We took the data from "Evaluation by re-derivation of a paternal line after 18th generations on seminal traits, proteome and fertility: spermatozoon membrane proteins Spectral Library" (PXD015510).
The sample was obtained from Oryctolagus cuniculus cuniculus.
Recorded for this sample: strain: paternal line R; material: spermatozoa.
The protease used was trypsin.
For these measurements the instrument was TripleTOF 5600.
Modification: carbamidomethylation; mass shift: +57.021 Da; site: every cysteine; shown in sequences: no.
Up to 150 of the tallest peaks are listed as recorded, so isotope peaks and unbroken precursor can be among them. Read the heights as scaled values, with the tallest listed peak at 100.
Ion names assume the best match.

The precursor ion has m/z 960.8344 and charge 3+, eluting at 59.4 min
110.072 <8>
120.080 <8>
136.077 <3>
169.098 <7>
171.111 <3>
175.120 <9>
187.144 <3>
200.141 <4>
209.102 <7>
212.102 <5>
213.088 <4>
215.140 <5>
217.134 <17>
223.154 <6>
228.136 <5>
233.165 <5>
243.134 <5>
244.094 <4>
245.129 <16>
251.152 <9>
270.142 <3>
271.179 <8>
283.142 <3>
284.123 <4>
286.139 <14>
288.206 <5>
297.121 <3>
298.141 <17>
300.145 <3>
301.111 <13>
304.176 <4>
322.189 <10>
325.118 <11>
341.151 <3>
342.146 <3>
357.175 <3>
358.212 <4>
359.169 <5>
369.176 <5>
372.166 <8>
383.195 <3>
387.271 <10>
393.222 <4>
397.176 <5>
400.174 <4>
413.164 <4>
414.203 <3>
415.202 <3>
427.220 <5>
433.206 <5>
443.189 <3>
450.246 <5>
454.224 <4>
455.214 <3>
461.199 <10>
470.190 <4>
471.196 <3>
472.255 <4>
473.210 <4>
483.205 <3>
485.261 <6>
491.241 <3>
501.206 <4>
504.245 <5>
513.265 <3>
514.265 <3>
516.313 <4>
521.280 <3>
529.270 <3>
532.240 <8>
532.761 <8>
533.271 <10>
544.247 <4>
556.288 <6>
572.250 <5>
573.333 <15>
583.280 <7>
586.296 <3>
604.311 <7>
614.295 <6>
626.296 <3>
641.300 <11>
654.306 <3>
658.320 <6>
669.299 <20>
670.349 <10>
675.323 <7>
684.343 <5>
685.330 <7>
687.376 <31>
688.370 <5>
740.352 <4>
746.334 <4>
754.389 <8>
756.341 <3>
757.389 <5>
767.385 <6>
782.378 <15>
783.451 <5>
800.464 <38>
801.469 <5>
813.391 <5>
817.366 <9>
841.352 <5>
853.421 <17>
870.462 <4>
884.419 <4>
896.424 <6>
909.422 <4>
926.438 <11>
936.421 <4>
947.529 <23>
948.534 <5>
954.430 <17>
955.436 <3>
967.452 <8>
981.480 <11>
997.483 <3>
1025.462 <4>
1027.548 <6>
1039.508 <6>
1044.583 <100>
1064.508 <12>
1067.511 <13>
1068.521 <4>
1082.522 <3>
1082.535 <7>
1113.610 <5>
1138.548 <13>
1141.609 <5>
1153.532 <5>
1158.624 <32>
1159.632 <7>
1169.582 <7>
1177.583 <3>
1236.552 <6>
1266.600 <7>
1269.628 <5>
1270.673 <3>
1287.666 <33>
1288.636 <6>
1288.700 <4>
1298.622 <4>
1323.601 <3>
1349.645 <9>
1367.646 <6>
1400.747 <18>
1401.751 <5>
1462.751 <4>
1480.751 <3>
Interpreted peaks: 175.120 (y1 +R), 288.206 (y2 +I), 387.271 (y3 +V), 516.313 (y4 +E), 573.333 (y5 +G), 687.376 (y6 +N), 800.464 (y7 +L), 947.529 (y8 +F), 1044.583 (y9 +P), 1158.624 (y10 +N), 1287.666 (y11 +E), 1400.747 (y12 +I), 171.111 (b2 +LG), 286.139 (b3 +D), 383.195 (b4 +P), 454.224 (b5 +A), 746.334 (b7 +EY), 817.366 (b8 +A), 954.430 (b9 +H), 1067.511 (b10 +L), 1138.548 (b11 +A), 1266.600 (b12 +Q), 1367.646 (b13 +T), 1480.751 (b14 +I), 271.179 (y2-NH3), 670.349 (y6-NH3), 1027.548 (y9-NH3), 1141.609 (y10-NH3), 936.421 (b9-H2O), 1349.645 (b13-H2O), 675.323 (b13-H2O(2+)), 853.421 (b16-NH3(2+)), 1288.636 (b24-NH3(2+)), 926.438 (a9), 169.098 (int. PA), 187.144 (int. TI-CO), 209.102 (int. AH), 212.102 (int. NP), 213.088 (int. DP), 215.140 (int. TI), 217.134 (int. PF-CO), 243.134 (int. IE), 244.094 (int. EN), 245.129 (int. PF), 284.123 (int. DPA), 298.141 (int. PAE), 301.111 (int. NGE), 322.189 (int. AHL), 357.175 (int. IEN), 358.212 (int. PFL), 359.169 (int. NPF), 372.166 (int. YAH), 393.222 (int. AHLA), 413.164 (int. DPAE), 450.246 (int. HLAQ), 461.199 (int. PAEY), 472.255 (int. NPFL), 501.206 (int. EYAH), 532.240 (int. PAEYA), 658.320 (int. PFLNGE), 669.299 (int. PAEYAH), 110.072 (immonium H), 120.080 (immonium F), 136.077 (immonium Y), 801.469 (y7+i), 948.534 (y8+i), 955.436 (b9+i), 1068.521 (b10+i), 1159.632 (y10+i), 1401.751 (y12+i)
ID: LGDPAEYAHLAQTIIENPFLNGEVIR, confident
Theoretical neutral mass: 2879.4818 Da; Error: -0.1 ppm; Intensity explained: 64%; Protein: 3-hydroxyacyl-CoA dehydrogenase type-2 (HSD17B10, G1TES6); Position in protein: 326-351; Protein's organism: Oryctolagus cuniculus; Precursor neutral mass: 2879.481 Da; Residues the ladder does not order: L1-G2, E6-Y7